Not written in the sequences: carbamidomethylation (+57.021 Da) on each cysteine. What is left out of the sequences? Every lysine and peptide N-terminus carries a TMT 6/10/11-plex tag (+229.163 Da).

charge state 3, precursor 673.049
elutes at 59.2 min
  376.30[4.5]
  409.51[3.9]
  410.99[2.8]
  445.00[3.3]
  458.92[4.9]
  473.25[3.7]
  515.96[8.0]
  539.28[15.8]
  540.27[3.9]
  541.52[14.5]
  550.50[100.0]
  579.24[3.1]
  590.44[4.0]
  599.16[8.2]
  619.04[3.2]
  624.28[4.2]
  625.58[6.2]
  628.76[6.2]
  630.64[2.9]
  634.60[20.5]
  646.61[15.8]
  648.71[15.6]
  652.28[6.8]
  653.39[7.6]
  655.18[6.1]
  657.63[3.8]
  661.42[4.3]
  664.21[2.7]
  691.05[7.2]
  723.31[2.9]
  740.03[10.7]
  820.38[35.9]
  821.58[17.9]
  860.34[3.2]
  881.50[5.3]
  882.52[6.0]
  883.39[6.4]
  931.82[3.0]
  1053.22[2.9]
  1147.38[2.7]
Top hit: KETVNS(ph)PAIYK (confidence 0.99)
Modifications: phosphorylation on S6
Molecular formula: C80[13C]12H153N17[15N]3O27P
Calculated monoisotopic mass: 2016.1265 Da
Bonds covered: 7 of 10
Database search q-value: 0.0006
From protein: Probable U3 small nucleolar RNA-associated protein 11 (UTP11, Q9Y3A2)
Position in protein: 236-246
Taxon: Homo sapiens
Measured neutral mass: 2016.125 Da
Order not shown by the fragments: K1-V4
Peak assignments: {"y1": 376.30, "y2": 539.28, "y3": 652.28, "y4": 723.31, "y5": 820.38, "b4²⁺": 458.92, "b5²⁺": 515.96, "b9²⁺": 740.03, "b6-H3PO4²⁺": 550.50, "b8-H3PO4²⁺": 634.60, "b9-H3PO4²⁺": 691.05, "b6²⁺ or b7-H3PO4²⁺": 599.16, "y2+i": 540.27}

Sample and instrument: The biological material was derived from Homo sapiens. Peptides were generated by digestion with trypsin. Instrument = Orbitrap Fusion Lumos; fragmentation = CID. Fragment masses are of low resolution, good to about 0.5 m/z.